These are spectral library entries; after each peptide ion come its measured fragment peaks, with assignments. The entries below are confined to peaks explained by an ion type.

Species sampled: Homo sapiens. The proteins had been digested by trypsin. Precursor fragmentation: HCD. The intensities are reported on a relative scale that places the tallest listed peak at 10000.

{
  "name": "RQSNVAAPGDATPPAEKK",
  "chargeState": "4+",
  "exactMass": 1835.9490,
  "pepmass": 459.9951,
  "masses": [129.102,130.087,147.113,216.099,240.134,270.107,275.208,293.158,335.202,341.146,486.242,523.289,555.793,572.341,585.311,591.314,656.345,669.394,699.393,727.386,770.440,841.479,1013.518],
  "heights": [3525,1085,1464,584,988,3503,1250,583,921,2172,10000,1581,4683,3748,8584,1658,4370,8330,1964,3320,1592,1488,2391],
  "ann": ["y1-H2O","y1-NH3","y1","int. QS","int. AAP","int. PGD","y2","b5++","y6++","int. APGD","b4","int. PPAEK","y11++","y5","b5","y12++","b6","y6","a7","b7","y7","y8","y10"]
}
Chance of being right: 99%

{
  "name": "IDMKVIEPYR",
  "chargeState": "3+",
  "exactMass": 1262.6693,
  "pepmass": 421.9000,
  "masses": [136.076,175.119,201.124,229.119,260.144,338.185,359.211,375.171,435.237,474.240,546.270,564.282,587.324,677.363,776.433],
  "heights": [1436,2573,1957,1631,2019,707,670,637,10000,2603,580,2847,531,5708,5249],
  "ann": ["Y immonium","y1","a2","b2","int. MK","y2","int. MKV","int. DMK","y3","int. DMKV","y4-H2O","y4","b5","y5","y6"]
}
Chance of being right: 99%